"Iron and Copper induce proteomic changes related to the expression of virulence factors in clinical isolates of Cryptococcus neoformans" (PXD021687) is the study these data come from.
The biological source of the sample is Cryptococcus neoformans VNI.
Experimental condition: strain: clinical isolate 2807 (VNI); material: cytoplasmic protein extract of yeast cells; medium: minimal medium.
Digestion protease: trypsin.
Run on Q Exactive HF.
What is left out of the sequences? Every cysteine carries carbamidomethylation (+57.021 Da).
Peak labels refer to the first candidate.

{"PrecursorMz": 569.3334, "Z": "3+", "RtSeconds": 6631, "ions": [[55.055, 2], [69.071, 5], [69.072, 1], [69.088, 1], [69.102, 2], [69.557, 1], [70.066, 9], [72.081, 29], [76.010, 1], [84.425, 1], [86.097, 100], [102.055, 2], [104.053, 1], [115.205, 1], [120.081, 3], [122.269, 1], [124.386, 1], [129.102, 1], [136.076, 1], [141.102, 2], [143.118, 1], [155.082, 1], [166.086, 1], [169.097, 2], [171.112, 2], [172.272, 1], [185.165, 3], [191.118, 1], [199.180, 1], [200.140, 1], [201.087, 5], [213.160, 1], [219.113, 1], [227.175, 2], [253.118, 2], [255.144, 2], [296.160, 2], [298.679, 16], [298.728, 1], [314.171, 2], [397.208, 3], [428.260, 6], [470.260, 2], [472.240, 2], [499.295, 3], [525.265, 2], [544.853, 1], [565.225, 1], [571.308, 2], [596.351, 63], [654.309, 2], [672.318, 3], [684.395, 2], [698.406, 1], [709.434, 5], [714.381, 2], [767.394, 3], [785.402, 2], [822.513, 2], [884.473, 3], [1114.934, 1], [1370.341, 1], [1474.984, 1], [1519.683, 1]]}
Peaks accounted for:
- imm. P, 70.07
- imm. V, 72.08
- imm. L/I, 86.10
- a1, 102.06
- int PA-CO, 141.10
- int PA, 169.10
- int IV-CO, 185.17
- int II-CO, 199.18
- b2, 201.09
- int IV, 213.16
- int II, 227.18
- y2-NH3, 255.14
- b3-H2O, 296.16
- y6^2, 298.68
- b3, 314.17
- b4-H2O, 397.21
- y4, 428.26
- b5, 472.24
- y5, 499.30
- b6-H2O, 525.27
- y6, 596.35
- b7-H2O, 654.31
- b7, 672.32
- y7, 709.43
- b8-H2O, 767.39
- b8, 785.40
- y8, 822.51
- b9, 884.47
Proposed sequence: EALTGAEIVIIPAGVPR, probability 99%
Modified residues: none; Cleavages seen: 10 of 16; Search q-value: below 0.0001; From protein: Malate dehydrogenase (CNAG_03225, J9VXN5); Protein's organism: Cryptococcus neoformans; Neutral mass: 1704.978 Da